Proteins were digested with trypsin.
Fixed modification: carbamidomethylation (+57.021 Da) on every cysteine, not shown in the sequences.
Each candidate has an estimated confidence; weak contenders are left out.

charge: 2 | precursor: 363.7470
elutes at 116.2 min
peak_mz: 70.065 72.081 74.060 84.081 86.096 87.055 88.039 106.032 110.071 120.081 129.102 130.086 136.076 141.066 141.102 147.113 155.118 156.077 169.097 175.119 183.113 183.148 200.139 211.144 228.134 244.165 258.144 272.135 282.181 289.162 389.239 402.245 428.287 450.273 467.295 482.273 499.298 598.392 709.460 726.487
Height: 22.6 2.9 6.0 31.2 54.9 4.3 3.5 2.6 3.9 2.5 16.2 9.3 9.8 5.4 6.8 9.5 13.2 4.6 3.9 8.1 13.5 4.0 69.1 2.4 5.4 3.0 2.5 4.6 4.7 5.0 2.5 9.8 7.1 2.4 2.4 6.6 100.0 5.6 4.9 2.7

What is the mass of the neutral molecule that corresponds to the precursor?
It comes to 725.479 Da, via (m/z − 1.00728) × 2.

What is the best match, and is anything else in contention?
KGLPALK (fairly confident, 95%)

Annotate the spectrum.
Imm-P (70.065) | Imm-K-NH3 (84.081) | Imm-L/I (86.096) | y1-H2O (129.102) | y1-NH3 (130.086) | y1 (147.113) | b2-NH3 (169.097) | b3-NH3 (282.181) | y4 (428.287) | b5-NH3 (450.273) | b5 (467.295) | y6 (598.392) | p (726.487)

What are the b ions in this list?
b5.

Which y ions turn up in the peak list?
y1, y4 and y6.

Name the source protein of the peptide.
BabA (babA, A0A0A8TVY3, Helicobacter pylori), residues 188 to 194; the same sequence is also encoded elsewhere (other genes: 37).